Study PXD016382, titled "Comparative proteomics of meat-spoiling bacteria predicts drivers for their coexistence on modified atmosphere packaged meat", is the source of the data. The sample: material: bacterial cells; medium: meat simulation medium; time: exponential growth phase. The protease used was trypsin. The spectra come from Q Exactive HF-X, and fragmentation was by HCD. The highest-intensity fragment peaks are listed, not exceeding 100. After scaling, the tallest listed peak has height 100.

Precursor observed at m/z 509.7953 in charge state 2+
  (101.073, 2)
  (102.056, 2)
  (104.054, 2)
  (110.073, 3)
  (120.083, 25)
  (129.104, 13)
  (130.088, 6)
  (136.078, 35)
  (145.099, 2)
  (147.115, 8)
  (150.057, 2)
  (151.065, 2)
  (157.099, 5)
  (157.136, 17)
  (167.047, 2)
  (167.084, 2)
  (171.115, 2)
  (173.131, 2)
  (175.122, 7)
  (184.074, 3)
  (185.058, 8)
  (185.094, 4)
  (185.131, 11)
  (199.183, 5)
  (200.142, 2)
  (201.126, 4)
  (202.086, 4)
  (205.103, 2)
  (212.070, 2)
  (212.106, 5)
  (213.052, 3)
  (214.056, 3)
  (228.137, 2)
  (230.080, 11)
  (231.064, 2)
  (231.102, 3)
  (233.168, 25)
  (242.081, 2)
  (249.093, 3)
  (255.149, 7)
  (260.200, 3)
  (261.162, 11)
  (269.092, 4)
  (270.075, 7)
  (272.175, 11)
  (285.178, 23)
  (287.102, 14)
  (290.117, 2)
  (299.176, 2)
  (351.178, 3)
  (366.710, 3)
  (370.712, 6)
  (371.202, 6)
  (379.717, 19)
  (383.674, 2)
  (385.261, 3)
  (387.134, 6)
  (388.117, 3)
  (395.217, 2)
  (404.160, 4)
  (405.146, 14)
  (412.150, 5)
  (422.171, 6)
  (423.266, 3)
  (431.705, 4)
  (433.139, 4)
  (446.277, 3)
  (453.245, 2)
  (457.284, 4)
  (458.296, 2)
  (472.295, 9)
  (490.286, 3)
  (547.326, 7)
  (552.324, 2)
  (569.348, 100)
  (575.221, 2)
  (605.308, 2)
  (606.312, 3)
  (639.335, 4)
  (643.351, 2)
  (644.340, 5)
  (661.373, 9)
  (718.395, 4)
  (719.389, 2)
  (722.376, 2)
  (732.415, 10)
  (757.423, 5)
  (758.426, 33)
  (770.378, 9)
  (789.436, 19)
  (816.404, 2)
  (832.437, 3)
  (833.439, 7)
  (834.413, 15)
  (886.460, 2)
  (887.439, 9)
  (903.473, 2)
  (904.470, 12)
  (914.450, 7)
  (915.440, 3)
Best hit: IFPNTTVAR
Conf.: 0.99
Calculated mass: 1017.5607 Da
Precursor mass error: +15.0 ppm
Cleavages seen: 6 of 8
Protein: Ribonuclease Z (rnz, A0A9Q3SW69)
Species: Leuconostoc gasicomitatum
What each peak is: imm F 120.083; y1 175.122; a2 233.168; b2 261.162; y7-H2O++ 370.712; y7-NH3++ 371.202; y7++ 379.717; y4 446.277; y8++ 453.245; y5 547.326; y6-H2O 643.351; y6-NH3 644.340; y6 661.373; y7 758.426